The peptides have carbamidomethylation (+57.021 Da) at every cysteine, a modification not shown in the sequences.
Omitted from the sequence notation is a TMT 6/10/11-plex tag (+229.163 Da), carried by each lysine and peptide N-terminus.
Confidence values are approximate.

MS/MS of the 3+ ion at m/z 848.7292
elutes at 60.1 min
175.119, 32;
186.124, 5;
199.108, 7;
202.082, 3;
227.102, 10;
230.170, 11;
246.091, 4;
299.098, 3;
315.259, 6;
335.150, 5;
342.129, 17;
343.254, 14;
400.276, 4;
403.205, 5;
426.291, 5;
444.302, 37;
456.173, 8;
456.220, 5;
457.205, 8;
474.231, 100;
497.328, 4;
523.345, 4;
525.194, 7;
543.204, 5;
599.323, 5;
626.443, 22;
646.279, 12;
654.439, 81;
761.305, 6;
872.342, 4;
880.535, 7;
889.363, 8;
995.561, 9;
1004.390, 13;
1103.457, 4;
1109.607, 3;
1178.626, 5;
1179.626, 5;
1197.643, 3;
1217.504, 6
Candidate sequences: {"LTPLPEDNSMNVDQDGDPSDR": "confident, 99%"}
Mods: only the fixed ones; Elemental formula: C101[13C]4H167N28[15N]O42S; Calculated mass: 2543.1649 Da; Error: +0.4 ppm; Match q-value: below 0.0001; Species: Homo sapiens; Observed mass: 2543.166 Da; Order not fixed by the main ion series: P3-L4, P5-E6, S9-M10, G16-D17, P18-D20
Annotation: 175.119 (y1); 474.231 (y4); 646.279 (y6); 761.305 (y7); 889.363 (y8); 1004.390 (y9); 1103.457 (y10); 1217.504 (y11); 343.254 (b1); 444.302 (b2); 654.439 (b4); 880.535 (b6); 995.561 (b7); 1109.607 (b8); 456.220 (y4-H2O); 457.205 (y4-NH3); 872.342 (y8-NH3); 426.291 (b2-H2O); 523.345 (b3-H2O); 1178.626 (b9-H2O); 315.259 (a1); 626.443 (a4); 199.108 (TP internal); 202.082 (NS internal); 227.102 (PE internal); 246.091 (MN internal); 342.129 (PED internal); 456.173 (PEDN internal); 543.204 (PEDNS internal); 230.170 (tag ion); 1179.626 (b9-H2O isotope)

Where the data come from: The sample analysed here came from Homo sapiens. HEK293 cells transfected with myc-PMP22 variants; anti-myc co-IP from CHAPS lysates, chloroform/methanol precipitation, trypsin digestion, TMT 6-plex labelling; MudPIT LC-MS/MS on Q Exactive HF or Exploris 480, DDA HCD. Sample conditions: strain: HEK293; material: cell lysate; treatment: anti-myc co-immunoprecipitation (PMP22 bait); extract: anti-myc immunoprecipitate; method: TMT 6-plex, MudPIT LC-MS/MS. Protease: trypsin. The technique used to fragment the peptides was HCD.